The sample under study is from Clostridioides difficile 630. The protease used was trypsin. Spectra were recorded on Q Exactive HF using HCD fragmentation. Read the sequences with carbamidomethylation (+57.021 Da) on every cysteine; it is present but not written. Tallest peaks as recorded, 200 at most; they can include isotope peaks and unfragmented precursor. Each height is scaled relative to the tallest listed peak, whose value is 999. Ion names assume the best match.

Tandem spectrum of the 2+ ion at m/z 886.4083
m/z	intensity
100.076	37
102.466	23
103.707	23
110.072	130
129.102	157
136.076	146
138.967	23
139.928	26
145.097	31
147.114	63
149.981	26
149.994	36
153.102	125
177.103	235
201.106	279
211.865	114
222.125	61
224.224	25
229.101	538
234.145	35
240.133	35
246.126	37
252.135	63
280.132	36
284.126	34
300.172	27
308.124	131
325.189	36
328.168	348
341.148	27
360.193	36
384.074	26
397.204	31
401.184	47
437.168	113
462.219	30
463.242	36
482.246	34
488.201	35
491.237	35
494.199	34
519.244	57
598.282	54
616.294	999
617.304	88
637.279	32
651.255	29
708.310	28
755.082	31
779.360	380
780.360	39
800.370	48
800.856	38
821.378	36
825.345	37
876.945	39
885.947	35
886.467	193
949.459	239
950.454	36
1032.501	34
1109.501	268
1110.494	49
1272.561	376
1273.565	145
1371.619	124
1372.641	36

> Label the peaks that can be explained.
  129.102 y1-H2O
  136.076 immonium Y
  145.097 a2
  147.114 y1
  201.106 PM-CO internal
  229.101 PM internal
  252.135 b3-H2O
  284.126 PGE internal
  328.168 PMV internal
  341.148 PGEG internal
  401.184 b4
  462.219 y4
  482.246 b5-H2O
  491.237 PMVY internal
  519.244 y5
  598.282 y6-H2O
  616.294 y6
  779.360 y7
  780.360 y7 isotope
  800.370 y14 2+
  949.459 y9
  950.454 y9 isotope
  1109.501 y10
  1272.561 y11
  1273.565 y11 isotope
  1371.619 y12

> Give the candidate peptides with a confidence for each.
ATPMVYCGIYPGEGEK 99%

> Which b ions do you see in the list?
b4.

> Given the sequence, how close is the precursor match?
Using the theoretical m/z of 886.4051, one obtains an error of +3.6 ppm.

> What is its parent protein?
Elongation factor 4 (lepA, Q182F4), residues 295 to 310.

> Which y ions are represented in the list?
y1, y4, y5, y6, y7, y9, y10, y11, y12 and y14.